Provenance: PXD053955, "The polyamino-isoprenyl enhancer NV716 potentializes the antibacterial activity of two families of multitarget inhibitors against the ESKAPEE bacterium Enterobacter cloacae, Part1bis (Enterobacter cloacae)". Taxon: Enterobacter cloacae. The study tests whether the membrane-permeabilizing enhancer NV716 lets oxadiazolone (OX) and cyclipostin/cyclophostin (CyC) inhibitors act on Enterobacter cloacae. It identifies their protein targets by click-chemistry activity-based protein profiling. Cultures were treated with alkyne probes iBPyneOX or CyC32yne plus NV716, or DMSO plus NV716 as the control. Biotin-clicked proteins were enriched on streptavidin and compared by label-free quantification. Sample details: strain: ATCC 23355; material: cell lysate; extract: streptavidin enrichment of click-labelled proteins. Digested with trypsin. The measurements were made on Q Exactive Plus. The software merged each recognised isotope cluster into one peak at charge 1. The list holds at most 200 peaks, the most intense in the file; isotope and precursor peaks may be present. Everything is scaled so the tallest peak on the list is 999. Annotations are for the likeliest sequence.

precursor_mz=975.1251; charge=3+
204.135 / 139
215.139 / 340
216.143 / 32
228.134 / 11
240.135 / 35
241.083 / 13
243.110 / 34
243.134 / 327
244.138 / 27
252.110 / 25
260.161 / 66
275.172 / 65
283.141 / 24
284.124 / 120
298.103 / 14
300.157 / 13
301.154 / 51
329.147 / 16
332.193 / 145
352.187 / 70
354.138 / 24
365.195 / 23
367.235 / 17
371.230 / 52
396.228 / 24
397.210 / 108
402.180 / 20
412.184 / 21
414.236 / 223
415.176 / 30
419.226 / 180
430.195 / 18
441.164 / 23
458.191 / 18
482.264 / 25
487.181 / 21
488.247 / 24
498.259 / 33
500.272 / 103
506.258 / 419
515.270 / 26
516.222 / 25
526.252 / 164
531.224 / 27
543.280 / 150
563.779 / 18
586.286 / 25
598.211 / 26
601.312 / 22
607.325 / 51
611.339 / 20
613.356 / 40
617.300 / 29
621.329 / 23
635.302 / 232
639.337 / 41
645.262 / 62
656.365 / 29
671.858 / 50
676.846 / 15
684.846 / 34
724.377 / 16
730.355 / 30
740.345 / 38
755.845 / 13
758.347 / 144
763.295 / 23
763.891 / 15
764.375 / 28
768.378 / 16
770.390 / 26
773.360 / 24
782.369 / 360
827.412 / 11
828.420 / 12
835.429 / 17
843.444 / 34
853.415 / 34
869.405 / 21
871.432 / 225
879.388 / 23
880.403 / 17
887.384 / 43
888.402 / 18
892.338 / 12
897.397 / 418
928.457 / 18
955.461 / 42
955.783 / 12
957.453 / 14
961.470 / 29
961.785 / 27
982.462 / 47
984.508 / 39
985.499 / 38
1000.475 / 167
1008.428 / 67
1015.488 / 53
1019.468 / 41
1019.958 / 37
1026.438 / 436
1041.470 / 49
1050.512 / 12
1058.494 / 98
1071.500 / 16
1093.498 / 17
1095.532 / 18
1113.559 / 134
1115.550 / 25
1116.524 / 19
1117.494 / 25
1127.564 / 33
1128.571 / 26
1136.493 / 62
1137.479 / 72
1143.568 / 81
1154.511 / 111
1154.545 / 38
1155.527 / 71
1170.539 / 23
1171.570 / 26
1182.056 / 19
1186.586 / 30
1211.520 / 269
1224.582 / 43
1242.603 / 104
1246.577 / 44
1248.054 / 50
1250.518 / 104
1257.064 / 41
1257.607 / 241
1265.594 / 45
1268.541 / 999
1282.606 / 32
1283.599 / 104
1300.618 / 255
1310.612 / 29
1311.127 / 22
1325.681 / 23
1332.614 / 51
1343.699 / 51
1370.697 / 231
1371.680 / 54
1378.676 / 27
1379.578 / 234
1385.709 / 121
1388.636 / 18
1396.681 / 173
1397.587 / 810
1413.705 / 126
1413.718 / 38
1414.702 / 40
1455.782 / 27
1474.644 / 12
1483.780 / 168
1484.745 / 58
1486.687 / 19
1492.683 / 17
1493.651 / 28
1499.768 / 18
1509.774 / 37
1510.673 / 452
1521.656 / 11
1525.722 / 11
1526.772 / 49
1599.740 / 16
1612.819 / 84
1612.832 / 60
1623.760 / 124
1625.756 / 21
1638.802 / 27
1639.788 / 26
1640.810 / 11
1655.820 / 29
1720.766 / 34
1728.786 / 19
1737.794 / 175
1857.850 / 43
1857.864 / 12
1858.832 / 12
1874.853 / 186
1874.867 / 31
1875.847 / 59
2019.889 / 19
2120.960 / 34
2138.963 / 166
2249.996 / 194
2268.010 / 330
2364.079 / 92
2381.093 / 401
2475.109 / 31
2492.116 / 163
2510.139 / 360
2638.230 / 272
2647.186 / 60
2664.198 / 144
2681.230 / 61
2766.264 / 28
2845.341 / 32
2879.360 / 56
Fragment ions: y2+ +GK = 204.135, y3+ +A = 275.172, y4+ +G = 332.193, y5+ +S = 419.226, y6+ +S = 506.258, y7+ +E = 635.302, y8+ +F = 782.369, y9+ +D = 897.397, y10+ +E = 1026.438, y12+ +GQ = 1211.520, y13+ +G = 1268.541, y14+ +E = 1397.587, y15+ +L = 1510.673, y15++ = 755.845, y16+ +L = 1623.760, y17+ +N = 1737.794, y17++ = 869.405, y18+ +H = 1874.853, y19++ +Y = 1019.468, y20+ +T = 2138.963, y21+ +E = 2268.010, y22+ +I = 2381.093, y23+ +E = 2510.139, y24+ +K(+43.01) = 2681.230, b2+ +LE = 243.134, b3+ +K(+43.01) = 414.236, b4+ +E = 543.280, b5+ +I = 656.365, b9+ = 1186.586, b10+ +N = 1300.618, b11+ +L = 1413.705, b12++ +L = 763.891, b13+ +E = 1655.820, b13++ = 828.420, b18++ = 1071.500, y6-H2O+ = 488.247, y9-H2O+ = 879.388, y10-H2O+ = 1008.428, y11-H2O+ = 1136.493, y11-NH3+ = 1137.479, y14-H2O+ = 1379.578, y15-NH3+ = 1493.651, y17-NH3+ = 1720.766, y20-H2O+ = 2120.960, y21-H2O+ = 2249.996, y22-NH3+ = 2364.079, y22-H2O++ = 1182.056, y23-H2O+ = 2492.116, y23-H2O++ = 1246.577, y24-NH3+ = 2664.198, y24-NH3++ = 1332.614, b3-H2O+ = 396.228, b3-NH3+ = 397.210, b4-NH3+ = 526.252, b5-NH3+ = 639.337, b6-NH3+ = 768.378, b10-H2O+ = 1282.606, b10-NH3+ = 1283.599, b11-NH3+ = 1396.681, b12-NH3+ = 1509.774, b13-NH3+ = 1638.802, a2+ = 215.139, a11+ = 1385.709, internal-NL = 228.134, internal-GGQ = 243.110, internal-HN = 252.110, internal-LEG = 300.157, internal-HNL = 365.195, internal-TYH = 402.180, internal-EK(+43.01)E-H2O = 412.184, internal-YHN = 415.176, internal-EK(+43.01)E = 430.195, internal-TYHN = 516.222, internal-ETYH = 531.224, a2+ isotope = 216.143, b2+ isotope = 244.138, b11+ isotope = 1414.702, y18+ isotope = 1875.847
Best candidate: LEK(+43.01)EIETYHNLLEGGQEDFESSGAGK
Estimated confidence: 90%
Could also be: nothing close
Modified residues: carbamylation on K3
Calculated monoisotopic mass: 2922.3519 Da
Share of listed intensity explained: 66%
Organism: Homo sapiens
Neutral mass: 2922.353 Da